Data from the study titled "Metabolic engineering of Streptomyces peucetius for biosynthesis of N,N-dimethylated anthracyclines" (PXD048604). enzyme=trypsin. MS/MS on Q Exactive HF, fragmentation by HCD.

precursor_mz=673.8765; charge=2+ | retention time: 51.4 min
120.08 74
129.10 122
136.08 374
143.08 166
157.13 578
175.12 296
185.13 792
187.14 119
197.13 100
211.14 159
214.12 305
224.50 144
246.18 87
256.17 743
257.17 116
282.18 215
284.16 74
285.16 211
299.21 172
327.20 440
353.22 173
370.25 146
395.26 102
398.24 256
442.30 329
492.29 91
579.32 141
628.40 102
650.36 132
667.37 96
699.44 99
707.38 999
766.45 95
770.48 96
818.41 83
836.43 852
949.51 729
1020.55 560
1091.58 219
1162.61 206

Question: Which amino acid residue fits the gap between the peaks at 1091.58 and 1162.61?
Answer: The spacing of 71.03 matches alanine (A), whose residue mass is 71.04.

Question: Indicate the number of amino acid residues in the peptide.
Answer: It contains 14 residues.

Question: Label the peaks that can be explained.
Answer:
175.12  y1 +R
492.29  y4 +FAV
579.32  y5 +S
650.36  y6 +A
707.38  y7 +G
836.43  y8 +E
949.51  y9 +L
1020.55  y10 +A
1091.58  y11 +A
1162.61  y12 +A
185.13  b2 +AL
256.17  b3 +A
327.20  b4 +A
398.24  b5 +A
818.41  y8-H2O
157.13  a2
299.21  a4
370.25  a5
143.08  internal-AA
214.12  internal-AAA
120.08  imm(F)

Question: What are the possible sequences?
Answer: ALAAALEGASFAVR [0.99]

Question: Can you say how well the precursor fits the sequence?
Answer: Computed m/z 673.8750, giving +2.3 ppm error.

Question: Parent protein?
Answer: DNA topoisomerase 1 (topA, A0ABY6I9D3), residues 271 to 284.

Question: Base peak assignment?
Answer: m/z 707.38 is y7: the last 7 residues (GASFAVR), charge 1+.

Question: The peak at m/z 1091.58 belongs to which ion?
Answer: m/z 1091.58 = y11; the last 11 residues (AALEGASFAVR), charge 1+.